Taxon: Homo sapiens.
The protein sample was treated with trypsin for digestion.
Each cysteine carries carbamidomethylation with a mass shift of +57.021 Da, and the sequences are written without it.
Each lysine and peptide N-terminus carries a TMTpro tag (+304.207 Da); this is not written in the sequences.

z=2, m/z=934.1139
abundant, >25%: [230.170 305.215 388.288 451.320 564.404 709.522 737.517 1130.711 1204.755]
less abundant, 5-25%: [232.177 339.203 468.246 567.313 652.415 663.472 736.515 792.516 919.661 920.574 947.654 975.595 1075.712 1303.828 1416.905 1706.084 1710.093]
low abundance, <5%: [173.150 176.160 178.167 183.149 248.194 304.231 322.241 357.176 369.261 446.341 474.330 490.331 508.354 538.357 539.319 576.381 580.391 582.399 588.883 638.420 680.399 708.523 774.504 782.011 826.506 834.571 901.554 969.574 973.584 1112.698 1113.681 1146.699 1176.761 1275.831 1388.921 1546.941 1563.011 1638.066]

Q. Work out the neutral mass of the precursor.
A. Applying (m/z − 1.00728) × 2 yields 1866.213 Da.

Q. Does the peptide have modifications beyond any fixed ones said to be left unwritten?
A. No, none.

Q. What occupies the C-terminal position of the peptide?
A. That is lysine (K).

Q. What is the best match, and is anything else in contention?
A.
* KPIQEVLK, probability 0.99

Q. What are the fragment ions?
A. y(1)+ = 451.320, y(2)+ = 564.404, y(3)+ = 663.472, y(4)+ = 792.516, y(5)+ = 920.574, y(7)+ = 1130.711, b(1)+ = 737.517, b(2)+ = 834.571, b(3)+ = 947.654, b(4)+ = 1075.712, b(4)++ = 538.357, b(5)+ = 1204.755, b(6)+ = 1303.828, b(6)++ = 652.415, b(7)+ = 1416.905, y(4)-H2O+ = 774.504, y(7)-H2O+ = 1112.698, y(7)-NH3+ = 1113.681, a(1)+ = 709.522, a(3)+ = 919.661, a(5)+ = 1176.761, a(6)+ = 1275.831, a(7)+ = 1388.921, internal PIQ = 339.203, internal QEV = 357.176, internal PIQE = 468.246, internal PIQEV = 567.313, internal PIQEVL = 680.399, whole tag = 305.215

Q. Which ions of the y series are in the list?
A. y1, y2, y3, y4, y5 and y7.